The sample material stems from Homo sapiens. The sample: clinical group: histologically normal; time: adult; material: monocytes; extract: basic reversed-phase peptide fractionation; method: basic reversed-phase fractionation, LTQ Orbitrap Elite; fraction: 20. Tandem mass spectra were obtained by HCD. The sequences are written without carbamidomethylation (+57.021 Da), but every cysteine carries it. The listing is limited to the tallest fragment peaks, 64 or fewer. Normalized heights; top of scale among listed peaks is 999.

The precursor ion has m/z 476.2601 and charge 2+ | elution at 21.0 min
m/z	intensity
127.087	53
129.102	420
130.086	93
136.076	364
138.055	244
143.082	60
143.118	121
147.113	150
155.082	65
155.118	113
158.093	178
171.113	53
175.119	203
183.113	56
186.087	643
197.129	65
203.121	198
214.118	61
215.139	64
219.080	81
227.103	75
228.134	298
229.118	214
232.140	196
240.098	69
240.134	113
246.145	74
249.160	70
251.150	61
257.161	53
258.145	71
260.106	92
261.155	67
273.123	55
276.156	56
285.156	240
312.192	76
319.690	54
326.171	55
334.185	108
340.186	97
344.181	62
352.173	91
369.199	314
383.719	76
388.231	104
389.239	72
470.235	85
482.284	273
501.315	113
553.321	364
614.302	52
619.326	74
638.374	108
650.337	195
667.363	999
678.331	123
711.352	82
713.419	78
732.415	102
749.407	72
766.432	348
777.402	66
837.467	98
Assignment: [+43.0058]-AAVNALHGR - 99%
Mods: carbamylation on the N-terminus; Monoisotopic mass: 950.5046 Da; Mass error: +1.1 ppm; Share of listed intensity explained: 52%; Bonds covered: 8 of 8; Neutral mass: 950.506 Da; Order not fixed by the main ion series: none
Fragment annotation: 143.118 int. AV-CO, 158.093 a2, 171.113 int. AV, 175.119 y1, 186.087 b2, 214.118 int. VN, 232.140 y2, 251.150 int. LH, 257.161 a3, 285.156 b3, 334.185 y6(2+), 352.173 y3-NH3, 369.199 y3, 383.719 y7(2+), 470.235 b5, 482.284 y4, 553.321 y5, 650.337 y6-NH3, 667.363 y6, 749.407 y7-NH3, 766.432 y7, 777.402 b8, 837.467 y8